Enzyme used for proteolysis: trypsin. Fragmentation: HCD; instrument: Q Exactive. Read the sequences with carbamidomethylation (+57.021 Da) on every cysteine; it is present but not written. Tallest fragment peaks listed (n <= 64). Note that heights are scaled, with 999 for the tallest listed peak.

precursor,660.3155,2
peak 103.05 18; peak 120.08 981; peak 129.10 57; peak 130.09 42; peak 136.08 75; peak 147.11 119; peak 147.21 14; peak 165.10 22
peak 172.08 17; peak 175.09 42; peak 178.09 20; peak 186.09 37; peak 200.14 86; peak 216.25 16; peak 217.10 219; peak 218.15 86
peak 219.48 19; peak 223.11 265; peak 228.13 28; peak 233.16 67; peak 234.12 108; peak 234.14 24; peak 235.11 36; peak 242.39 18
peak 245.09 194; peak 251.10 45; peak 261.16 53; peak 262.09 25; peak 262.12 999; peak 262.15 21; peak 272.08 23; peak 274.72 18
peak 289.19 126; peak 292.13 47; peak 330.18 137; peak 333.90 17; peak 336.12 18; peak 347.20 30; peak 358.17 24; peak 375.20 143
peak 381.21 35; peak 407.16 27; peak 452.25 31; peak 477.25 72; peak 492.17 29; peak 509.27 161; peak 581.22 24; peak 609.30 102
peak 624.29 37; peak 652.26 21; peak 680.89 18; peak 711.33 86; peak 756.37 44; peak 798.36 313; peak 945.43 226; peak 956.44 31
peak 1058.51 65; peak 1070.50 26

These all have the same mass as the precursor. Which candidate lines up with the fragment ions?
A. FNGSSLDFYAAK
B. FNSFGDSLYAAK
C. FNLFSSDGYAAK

C. For the b and y ions, the match counts are 6 for A, 6 for B and 12 for C.

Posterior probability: 0.99
Matched peaks: 120.08: Imm-F; 129.10: y1-H2O; 130.09: y1-NH3; 136.08: Imm-Y; 147.11: y1; 200.14: y2-H2O; 217.10: FS-H2O internal; 218.15: y2; 228.13: NL internal; 233.16: LF-CO internal; 234.12: a2; 235.11: FS internal; 245.09: b2-NH3; 261.16: LF internal; 262.12: b2; 289.19: y3; 292.13: GYA internal; 336.12: DGY internal; 347.20: a3; 358.17: b3-NH3; 375.20: b3; 407.16: DGYA internal; 452.25: y4; 509.27: y5; 609.30: b5; 711.33: y7; 798.36: y8; 945.43: y9; 1058.51: y10